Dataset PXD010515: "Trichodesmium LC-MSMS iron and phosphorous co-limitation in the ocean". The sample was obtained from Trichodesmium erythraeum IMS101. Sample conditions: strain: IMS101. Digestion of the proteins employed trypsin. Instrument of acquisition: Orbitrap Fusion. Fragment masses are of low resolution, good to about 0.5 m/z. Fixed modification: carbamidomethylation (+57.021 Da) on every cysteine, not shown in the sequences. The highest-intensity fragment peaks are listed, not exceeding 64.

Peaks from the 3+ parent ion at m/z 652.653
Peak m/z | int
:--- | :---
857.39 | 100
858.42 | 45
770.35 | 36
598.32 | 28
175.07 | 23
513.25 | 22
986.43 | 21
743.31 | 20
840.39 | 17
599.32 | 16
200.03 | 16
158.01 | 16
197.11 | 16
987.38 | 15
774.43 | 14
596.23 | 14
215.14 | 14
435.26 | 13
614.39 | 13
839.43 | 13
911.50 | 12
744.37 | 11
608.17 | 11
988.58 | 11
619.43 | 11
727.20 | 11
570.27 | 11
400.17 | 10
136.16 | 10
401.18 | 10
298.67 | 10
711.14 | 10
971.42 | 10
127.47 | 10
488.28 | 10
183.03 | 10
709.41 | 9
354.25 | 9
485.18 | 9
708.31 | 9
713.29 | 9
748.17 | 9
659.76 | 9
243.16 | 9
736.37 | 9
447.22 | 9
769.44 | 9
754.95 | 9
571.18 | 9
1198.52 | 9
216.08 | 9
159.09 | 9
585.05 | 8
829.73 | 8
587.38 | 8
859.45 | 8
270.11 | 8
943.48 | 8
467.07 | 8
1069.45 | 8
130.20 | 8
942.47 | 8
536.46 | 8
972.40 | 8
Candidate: RENITENLESGDYFIR - firm, 99%
Formula: C84H130N24O30
Monoisotopic mass: 1954.9385 Da
Backbone bonds with an ion: 10 of 15
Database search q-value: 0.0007
Order not shown by the fragments: R1-N3, N7-L8, E9-S10, F14-I15
Annotated peaks: 136.16 -> Imm-Y, 175.07 -> y1, 400.17 -> b3, 435.26 -> y3, 513.25 -> b4, 598.32 -> y4, 614.39 -> b5, 713.29 -> y5, 743.31 -> b6, 744.37 -> b6 M+1, 770.35 -> y6, 839.43 -> y7-H2O or b7-H2O, 840.39 -> b7-NH3 or y7-NH3, 857.39 -> y7 or b7, 942.47 -> a8, 986.43 -> y8, 987.38 -> y8 M+1